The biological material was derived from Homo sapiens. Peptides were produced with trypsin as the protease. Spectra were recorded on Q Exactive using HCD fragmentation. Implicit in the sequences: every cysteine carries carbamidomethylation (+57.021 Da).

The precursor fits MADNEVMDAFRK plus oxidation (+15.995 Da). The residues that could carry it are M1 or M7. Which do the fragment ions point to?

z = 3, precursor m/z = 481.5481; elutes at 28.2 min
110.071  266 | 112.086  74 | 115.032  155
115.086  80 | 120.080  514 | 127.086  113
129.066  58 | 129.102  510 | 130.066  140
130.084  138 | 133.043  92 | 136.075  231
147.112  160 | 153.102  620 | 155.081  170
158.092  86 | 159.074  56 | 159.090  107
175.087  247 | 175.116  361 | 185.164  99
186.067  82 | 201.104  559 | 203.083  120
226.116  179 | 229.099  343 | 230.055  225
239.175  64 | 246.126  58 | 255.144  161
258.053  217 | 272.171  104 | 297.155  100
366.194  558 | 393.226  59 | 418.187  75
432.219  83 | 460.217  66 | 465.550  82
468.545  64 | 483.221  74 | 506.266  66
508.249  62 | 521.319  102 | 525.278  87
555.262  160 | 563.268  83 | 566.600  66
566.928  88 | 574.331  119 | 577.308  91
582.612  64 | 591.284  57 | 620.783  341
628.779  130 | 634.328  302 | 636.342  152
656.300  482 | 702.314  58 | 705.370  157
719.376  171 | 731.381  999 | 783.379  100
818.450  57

With the modification on M7 there is a fit to b(2) at 203.083, y(10)(2+) at 620.783 and y(11)(2+) at 656.300; with it on M1 there is not. The modification is assigned to M7: MADNEVM(+15.99)DAFRK.

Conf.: very high, 99%
Ion assignments: 147.112 is y(1) | 521.319 is y(4) | 636.342 is y(5) | 783.379 is y(6) | 563.268 is y(9)(2+) | 620.783 is y(10)(2+) | 656.300 is y(11)(2+) | 203.083 is b(2) | 129.102 is y(1)-H2O | 130.084 is y(1)-NH3 | 719.376 is y(6)-CH4SO | 818.450 is y(7)-CH4SO | 175.087 is a(2) | 460.217 is p-CH4SO(3+) | 112.086 is imm(R-NH3) | 120.080 is imm(F)